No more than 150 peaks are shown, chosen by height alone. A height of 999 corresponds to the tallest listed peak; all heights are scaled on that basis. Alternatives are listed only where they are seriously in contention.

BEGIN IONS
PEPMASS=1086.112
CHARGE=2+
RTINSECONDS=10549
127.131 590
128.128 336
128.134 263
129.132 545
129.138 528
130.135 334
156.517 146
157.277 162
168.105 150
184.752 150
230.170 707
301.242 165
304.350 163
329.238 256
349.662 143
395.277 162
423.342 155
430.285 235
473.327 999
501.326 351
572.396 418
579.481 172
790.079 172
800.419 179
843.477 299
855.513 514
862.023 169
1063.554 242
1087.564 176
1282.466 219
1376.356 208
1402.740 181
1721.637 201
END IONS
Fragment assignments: 473.327 [y2], 572.396 [y3], 855.513 [y6], 329.238 [b1], 430.285 [b2], 501.326 [b3], 843.477 [b6], 1063.554 [b8], 301.242 [a1], 230.170 [intact tag], 127.131 [tag reporter], 128.128 [tag reporter], 128.134 [tag reporter], 129.132 [tag reporter], 129.138 [tag reporter], 130.135 [tag reporter]
Match: [+229.1629]-VTAVNEYGPGVPADVPK[+229.1629]
How sure: confident
Competing matches: n/a
Modifications: a TMT 6/10/11-plex tag on the N-terminus and a TMT 6/10/11-plex tag on K17
Calculated mass: 2170.2040 Da
Explained intensity: 70%
Bonds covered: 8 of 16
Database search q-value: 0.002
From protein: Titin (Q28733)
Location: 704-720
Species: Oryctolagus cuniculus
Precursor neutral mass: 2170.209 Da
Order not shown by the fragments: V4-E6, Y7-G8, P9-V11, P12-D14, P16-K17

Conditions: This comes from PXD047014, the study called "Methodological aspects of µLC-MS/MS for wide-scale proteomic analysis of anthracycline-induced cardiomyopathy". The sample comes from Oryctolagus cuniculus. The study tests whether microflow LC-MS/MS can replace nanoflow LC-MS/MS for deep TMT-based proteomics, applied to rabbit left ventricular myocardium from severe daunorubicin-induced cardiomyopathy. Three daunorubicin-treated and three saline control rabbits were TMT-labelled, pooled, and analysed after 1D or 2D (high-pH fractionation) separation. The sample: strain: New Zealand White; material: left ventricular myocardium; tmt channels: daunorubicin-treated and saline control, 3 animals each. Proteins were proteolysed with trypsin. MS/MS on Q Exactive, fragmentation by HCD.